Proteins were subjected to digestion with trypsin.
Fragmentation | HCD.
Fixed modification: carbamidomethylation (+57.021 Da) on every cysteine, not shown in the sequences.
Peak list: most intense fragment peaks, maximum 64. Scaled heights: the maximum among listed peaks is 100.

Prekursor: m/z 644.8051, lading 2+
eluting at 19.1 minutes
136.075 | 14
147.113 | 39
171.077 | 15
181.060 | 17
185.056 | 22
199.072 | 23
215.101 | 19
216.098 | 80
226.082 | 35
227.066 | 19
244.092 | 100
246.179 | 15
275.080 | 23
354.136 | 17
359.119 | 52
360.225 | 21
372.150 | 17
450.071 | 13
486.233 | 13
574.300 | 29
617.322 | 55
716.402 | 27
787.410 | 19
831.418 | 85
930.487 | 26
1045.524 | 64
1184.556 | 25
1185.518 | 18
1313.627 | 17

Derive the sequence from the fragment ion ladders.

A precursor at m/z 644.8051 with charge 2+ means a neutral mass of 1287.596 Da.

Series: y; read from: C-terminus; start: water plus a proton (19.018):
y1 147.113: +128.095 = K
y2 246.179: +99.066 = V
y3 360.225: +114.046 = N
y5 617.322: +257.097 = a gap consistent with A + W, or C(+57.02) + P, or E + Q
y6 716.402: +99.080 = V
y7 831.418: +115.016 = D
y8 930.487: +99.069 = V
y9 1045.524: +115.037 = D
Whole peptide (MH+) minus the last y ion: 243.08 = a gap consistent with D + Q, or E + N

b ions read from the N-terminal end; the starting point is a proton (1.007):
b2 244.092: +243.085 = a gap consistent with D + Q, or E + N, or G + W
b3 359.119: +115.027 = D

Reading, N- to C-terminus: (243.085 Da)DVDV(257.097 Da)NVK (unresolved stretches are given as masses).

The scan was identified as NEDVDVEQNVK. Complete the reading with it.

NE weighs 243.086, for the gap of 243.085.
EQ weighs 257.101, for the gap of 257.097.
Calculated mass 1287.594 Da; observed 1287.596 Da.

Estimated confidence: 0.99
Fragment assignments:
147.113 y1+
215.101 internal DV
216.098 a2+
226.082 b2-H2O+
227.066 b2-NH3+
244.092 b2+
246.179 y2+
359.119 b3+
360.225 y3+
372.150 internal EQN
617.322 y5+
716.402 y6+
831.418 y7+
930.487 y8+
1045.524 y9+